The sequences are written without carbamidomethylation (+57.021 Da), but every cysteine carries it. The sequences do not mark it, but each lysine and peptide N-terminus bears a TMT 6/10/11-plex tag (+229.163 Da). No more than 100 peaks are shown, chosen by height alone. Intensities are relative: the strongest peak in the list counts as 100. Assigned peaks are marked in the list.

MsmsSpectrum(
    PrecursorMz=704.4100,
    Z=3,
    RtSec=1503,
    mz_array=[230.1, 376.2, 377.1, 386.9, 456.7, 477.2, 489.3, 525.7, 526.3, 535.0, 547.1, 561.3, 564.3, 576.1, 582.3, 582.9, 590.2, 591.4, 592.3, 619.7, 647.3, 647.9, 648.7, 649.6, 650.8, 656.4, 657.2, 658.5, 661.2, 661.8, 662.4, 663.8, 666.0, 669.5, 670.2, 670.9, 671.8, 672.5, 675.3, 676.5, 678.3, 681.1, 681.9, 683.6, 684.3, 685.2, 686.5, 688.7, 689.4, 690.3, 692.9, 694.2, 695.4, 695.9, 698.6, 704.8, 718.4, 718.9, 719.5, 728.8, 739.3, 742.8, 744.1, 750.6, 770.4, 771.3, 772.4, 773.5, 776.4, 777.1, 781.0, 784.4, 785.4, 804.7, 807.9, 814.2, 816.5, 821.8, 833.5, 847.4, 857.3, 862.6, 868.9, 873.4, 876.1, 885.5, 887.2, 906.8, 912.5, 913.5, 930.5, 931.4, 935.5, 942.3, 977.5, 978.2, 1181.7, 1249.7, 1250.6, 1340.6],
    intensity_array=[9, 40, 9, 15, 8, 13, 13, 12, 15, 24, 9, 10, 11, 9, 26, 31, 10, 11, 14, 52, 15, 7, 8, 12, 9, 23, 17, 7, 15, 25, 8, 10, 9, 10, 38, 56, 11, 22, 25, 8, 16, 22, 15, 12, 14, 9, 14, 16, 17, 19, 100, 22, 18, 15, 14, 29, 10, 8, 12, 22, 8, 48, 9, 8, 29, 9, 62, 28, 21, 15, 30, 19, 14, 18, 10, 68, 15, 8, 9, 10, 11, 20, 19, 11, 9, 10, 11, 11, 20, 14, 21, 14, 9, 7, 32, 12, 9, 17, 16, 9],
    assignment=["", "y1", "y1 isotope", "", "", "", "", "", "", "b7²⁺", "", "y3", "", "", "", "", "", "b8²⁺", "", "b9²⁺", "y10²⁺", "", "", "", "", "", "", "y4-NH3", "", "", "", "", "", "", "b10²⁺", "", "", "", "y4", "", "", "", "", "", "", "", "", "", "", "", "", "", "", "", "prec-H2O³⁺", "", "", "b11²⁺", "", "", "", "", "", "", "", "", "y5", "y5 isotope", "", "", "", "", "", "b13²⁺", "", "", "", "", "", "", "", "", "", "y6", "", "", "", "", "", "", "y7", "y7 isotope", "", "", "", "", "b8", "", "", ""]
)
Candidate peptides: {"HPLQLYSLGTPNGQK": "99%"}
Modified residues: only the fixed ones
Molecular formula: C90[13C]8H157N23[15N]2O26
Precursor mass error: +6.7 ppm
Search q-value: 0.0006
Species: Escherichia coli

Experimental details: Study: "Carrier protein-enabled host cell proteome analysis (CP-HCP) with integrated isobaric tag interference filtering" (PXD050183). Biological source: Escherichia coli. The peptides result from digestion with trypsin. Peptides were fragmented with CID and the spectra were recorded on Orbitrap Fusion. Low-resolution MS/MS; allow 0.5 m/z on fragment masses.